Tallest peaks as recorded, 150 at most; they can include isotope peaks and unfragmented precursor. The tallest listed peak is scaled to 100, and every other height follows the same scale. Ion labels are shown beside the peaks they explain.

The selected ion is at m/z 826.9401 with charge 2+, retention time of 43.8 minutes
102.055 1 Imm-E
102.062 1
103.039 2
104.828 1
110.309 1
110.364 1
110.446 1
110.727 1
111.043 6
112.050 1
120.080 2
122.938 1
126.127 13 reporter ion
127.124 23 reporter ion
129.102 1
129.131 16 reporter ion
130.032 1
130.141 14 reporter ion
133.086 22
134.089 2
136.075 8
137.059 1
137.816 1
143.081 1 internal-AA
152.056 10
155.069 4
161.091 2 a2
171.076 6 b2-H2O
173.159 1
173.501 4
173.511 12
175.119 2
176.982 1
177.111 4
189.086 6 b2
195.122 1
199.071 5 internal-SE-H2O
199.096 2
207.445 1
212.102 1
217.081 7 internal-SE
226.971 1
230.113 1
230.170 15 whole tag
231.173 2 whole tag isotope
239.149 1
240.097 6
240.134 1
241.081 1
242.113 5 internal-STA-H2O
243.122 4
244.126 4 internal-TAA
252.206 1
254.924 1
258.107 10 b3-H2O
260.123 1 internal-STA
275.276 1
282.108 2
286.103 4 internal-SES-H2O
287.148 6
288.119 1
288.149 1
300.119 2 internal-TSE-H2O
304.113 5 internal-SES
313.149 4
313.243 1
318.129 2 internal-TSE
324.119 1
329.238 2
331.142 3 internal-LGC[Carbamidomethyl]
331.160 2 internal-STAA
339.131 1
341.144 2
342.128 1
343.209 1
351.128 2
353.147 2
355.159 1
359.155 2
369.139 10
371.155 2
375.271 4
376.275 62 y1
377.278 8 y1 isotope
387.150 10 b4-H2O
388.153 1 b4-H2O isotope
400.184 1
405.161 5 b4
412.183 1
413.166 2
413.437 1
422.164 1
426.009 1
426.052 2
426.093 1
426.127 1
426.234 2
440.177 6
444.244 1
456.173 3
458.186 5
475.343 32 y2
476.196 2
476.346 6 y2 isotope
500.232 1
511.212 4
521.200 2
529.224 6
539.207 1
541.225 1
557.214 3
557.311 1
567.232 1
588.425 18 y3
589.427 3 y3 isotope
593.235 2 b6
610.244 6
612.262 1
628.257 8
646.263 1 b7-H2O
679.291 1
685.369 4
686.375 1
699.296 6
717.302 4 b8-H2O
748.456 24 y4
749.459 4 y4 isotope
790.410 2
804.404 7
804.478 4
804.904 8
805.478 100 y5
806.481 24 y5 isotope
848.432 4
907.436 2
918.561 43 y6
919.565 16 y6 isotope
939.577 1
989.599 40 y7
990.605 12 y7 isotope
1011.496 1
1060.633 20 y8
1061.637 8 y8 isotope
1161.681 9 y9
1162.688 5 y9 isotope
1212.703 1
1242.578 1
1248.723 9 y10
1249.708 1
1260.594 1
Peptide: STSESTAALGC[Carbamidomethyl]LVK[TMT6plex] (near certain, 99%)
PTMs: carbamidomethylation on C11 and a TMT 6/10/11-plex tag on K14 | Chemical formula: C66[13C]4H122N17[15N]O25S | Precursor mass error: +0.2 ppm | Matched intensity: 69% | Bond coverage: 11 of 13 | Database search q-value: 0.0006 | Observed mass: 1651.866 Da | Order not shown by the fragments: S1-T2, S3-E4

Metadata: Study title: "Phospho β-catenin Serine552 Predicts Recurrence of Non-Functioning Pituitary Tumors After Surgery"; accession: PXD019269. The sample material stems from Homo sapiens. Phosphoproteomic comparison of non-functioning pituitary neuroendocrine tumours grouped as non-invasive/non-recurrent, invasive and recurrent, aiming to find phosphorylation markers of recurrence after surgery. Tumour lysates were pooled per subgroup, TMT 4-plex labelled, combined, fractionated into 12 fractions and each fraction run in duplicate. Conditions of this sample: material: pituitary tumour tissue; clinical group: non-functioning pituitary tumour; extract: TiO2 phosphopeptide enrichment; tmt channels: non-invasive/non-recurrent (126), invasive (127, 129), recurrent (130); fraction: bRPLC fraction 3. Digestion was done with trypsin. Instrument = LTQ Orbitrap; fragmentation = HCD.